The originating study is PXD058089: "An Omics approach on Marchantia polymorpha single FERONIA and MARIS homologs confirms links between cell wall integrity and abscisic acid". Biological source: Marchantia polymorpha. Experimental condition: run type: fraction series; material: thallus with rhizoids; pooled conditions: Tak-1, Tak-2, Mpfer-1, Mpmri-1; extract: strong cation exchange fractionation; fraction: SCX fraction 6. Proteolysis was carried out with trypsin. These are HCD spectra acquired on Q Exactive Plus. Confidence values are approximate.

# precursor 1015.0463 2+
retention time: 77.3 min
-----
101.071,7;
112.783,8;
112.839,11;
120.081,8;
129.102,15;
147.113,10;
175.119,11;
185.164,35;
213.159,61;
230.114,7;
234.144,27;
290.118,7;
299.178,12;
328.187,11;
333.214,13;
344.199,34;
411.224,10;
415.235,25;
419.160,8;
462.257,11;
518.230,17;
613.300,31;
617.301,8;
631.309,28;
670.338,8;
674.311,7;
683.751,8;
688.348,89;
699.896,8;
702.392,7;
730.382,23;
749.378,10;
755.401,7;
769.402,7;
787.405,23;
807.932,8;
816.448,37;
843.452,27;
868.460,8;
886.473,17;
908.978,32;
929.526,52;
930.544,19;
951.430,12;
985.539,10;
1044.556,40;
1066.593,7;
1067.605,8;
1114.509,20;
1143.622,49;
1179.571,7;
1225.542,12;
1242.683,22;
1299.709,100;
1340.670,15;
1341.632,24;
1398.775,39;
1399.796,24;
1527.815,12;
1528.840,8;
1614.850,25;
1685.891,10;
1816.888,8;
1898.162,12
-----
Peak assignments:
ion	m/z
y1	147.113
y2	234.144
y3	333.214
y4	462.257
y6	688.348
y7	816.448
y8	929.526
y9	1044.556
y10	1143.622
y11	1242.683
y12	1299.709
y13	1398.775
y13^2	699.896
y14	1527.815
y15	1614.850
y15^2	807.932
y16	1685.891
y16^2	843.452
y17^2	908.978
b2	213.159
b3	344.199
b4	415.235
b6	631.309
b7	730.382
b8	787.405
b9	886.473
b10	985.539
y1-H2O	129.102
y6-H2O	670.338
y14-H2O^2	755.401
b6-H2O	613.300
b8-H2O	769.402
b9-H2O	868.460
a2	185.164
internal MAS	290.118
internal VDI	328.187
internal MASE	419.160
Suggested sequence: VIMASEVGVVDIKPEEVSK 99%
Monoisotopic mass: 2028.0813 Da | Mass error: -1.6 ppm | Matched intensity: 76% | Bond coverage: 16 of 18 | Precursor neutral mass: 2028.078 Da
Looks chimeric with: TAGFQALVQYSDSNTAASAK [z=2] - b3 230.114, y8 749.378, y10 951.430, y13 1341.632